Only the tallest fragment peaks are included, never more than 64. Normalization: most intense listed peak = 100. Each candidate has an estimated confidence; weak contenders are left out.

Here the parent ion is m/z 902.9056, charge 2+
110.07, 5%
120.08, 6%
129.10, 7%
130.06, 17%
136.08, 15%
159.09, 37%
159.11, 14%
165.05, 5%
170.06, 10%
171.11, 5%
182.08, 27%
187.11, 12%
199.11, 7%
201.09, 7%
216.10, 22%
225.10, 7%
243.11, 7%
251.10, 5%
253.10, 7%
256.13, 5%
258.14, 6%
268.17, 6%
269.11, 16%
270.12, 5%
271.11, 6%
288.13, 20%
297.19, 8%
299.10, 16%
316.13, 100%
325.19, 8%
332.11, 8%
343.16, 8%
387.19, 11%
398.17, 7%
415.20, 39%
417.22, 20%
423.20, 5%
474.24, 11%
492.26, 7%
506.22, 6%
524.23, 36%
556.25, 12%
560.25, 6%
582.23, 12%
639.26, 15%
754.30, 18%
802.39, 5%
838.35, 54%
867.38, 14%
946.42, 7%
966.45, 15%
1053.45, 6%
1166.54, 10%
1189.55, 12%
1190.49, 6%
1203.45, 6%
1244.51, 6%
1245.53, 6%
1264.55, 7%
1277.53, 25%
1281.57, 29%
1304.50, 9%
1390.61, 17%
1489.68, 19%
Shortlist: {"WEVISDEHGIDPTGSY": "confident"}
Modified residues: none | Theoretical neutral mass: 1803.7952 Da | Explained intensity: 53% | Bonds covered: 9 of 15 | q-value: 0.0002 | Residues the ladder does not order: W1-E2, D6-E7, H8-I10, P12-G14
Annotated peaks:
110.07, 5% <imm. H>
120.08, 6% <?>
129.10, 7% <?>
130.06, 17% <?>
136.08, 15% <imm. Y>
159.09, 37% <imm. W>
159.11, 14% <?>
165.05, 5% <?>
170.06, 10% <?>
171.11, 5% <int GI>
182.08, 27% <y1>
187.11, 12% <?>
199.11, 7% <int PT>
201.09, 7% <?>
216.10, 22% <?>
225.10, 7% <?>
243.11, 7% <?>
251.10, 5% <y2-H2O>
253.10, 7% <?>
256.13, 5% <int PTG>
258.14, 6% <?>
268.17, 6% <?>
269.11, 16% <y2>
270.12, 5% <?>
271.11, 6% <?>
288.13, 20% <a2>
297.19, 8% <?>
299.10, 16% <?>
316.13, 100% <b2>
325.19, 8% <?>
332.11, 8% <int SDE>
343.16, 8% <int PTGS>
387.19, 11% <?>
398.17, 7% <?>
415.20, 39% <b3>
417.22, 20% <?>
423.20, 5% <int HGID>
474.24, 11% <?>
492.26, 7% <?>
506.22, 6% <y5-H2O>
524.23, 36% <y5>
556.25, 12% <?>
560.25, 6% <?>
582.23, 12% <?>
639.26, 15% <y6>
754.30, 18% <?>
802.39, 5% <?>
838.35, 54% <?>
867.38, 14% <?>
946.42, 7% <y9>
966.45, 15% <?>
1053.45, 6% <?>
1166.54, 10% <b10>
1189.55, 12% <?>
1190.49, 6% <y11>
1203.45, 6% <?>
1244.51, 6% <?>
1245.53, 6% <?>
1264.55, 7% <?>
1277.53, 25% <y12>
1281.57, 29% <b11>
1304.50, 9% <?>
1390.61, 17% <y13>
1489.68, 19% <y14>

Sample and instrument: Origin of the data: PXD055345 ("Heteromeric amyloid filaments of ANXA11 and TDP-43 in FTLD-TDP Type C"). Organism of origin: Homo sapiens. Sample conditions: material: prefrontal cortex, sarkosyl-insoluble filament extract; clinical group: FTLD-TDP type C; extract: sarkosyl-insoluble, chymotrypsin digest; fraction: 2. The digest was prepared with chymotrypsin. Mass spectrometer: Q Exactive Plus. Fragmentation method: HCD.